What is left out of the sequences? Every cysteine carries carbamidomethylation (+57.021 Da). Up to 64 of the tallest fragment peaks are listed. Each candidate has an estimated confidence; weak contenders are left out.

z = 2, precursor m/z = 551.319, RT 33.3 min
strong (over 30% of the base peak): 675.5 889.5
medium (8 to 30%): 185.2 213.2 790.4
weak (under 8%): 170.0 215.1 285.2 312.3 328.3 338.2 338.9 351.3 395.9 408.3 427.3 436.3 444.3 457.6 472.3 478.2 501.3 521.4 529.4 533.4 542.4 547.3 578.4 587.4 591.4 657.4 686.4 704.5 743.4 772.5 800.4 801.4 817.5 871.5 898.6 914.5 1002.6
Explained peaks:
a2: 185.2
b2: 213.2
b3: 312.3
y7++: 338.2
y3: 351.3
y4: 408.3
b4: 427.3
y5: 521.4
prec-H2O++: 542.4
y6: 578.4
y7-H2O: 657.4
y7: 675.5
y8-H2O: 772.5
y8: 790.4
y9-H2O: 871.5
y9: 889.5
b9: 898.6
y10: 1002.6
Suggested sequence: VIVDPGLGFGK
Estimated probability: 99%
Modified residues: none
Explained intensity: 86%
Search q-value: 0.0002

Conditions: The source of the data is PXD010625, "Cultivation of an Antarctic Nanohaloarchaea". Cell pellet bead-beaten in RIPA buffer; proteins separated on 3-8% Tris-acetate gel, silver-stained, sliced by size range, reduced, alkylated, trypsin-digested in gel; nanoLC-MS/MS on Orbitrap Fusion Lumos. The protease here was trypsin. For these measurements the instrument was Orbitrap Fusion Lumos. Fragment masses are of low resolution, good to about 0.5 m/z.